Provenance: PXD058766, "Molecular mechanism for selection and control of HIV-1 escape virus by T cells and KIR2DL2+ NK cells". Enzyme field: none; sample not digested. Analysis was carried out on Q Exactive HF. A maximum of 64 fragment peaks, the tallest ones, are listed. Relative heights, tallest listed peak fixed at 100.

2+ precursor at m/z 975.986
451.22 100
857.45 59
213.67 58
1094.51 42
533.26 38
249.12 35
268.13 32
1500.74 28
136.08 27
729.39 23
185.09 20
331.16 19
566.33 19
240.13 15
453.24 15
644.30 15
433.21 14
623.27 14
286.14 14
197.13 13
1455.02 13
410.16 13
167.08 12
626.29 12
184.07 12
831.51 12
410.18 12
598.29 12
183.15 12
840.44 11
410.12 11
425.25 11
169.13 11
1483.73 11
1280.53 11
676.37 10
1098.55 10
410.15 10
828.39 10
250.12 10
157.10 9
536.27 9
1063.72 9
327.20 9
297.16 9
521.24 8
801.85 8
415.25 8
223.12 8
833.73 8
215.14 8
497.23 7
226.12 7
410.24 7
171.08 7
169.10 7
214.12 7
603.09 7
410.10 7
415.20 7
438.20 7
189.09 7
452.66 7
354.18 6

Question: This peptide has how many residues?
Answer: Peptide length = 20 residues.

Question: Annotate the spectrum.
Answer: y4 at 451.22, b9 at 857.45, y11 at 1094.51, y2-H2O at 249.12, int(PST-H2O) at 268.13, b16 at 1500.74, imm(Y) at 136.08, b8 at 729.39, int(PS) at 185.09, b7 at 566.33, b3 at 240.13, b6 at 453.24, y4-H2O at 433.21, int(PST) at 286.14, int(PS-H2O) at 167.08, y5 at 598.29, a6 at 425.25, b12 at 1098.55, int(GV) at 157.10, int(GGVL) at 327.20, b4 at 297.16, int(PSGPAS) at 497.23, int(QP) at 226.12, int(ST-H2O) at 171.08, b2 at 169.10, int(GGV) at 214.12, int(ST) at 189.09, b5 at 354.18

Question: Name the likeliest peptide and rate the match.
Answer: PAAGGVLYQPSGPASFPSTF
Estimated confidence: secure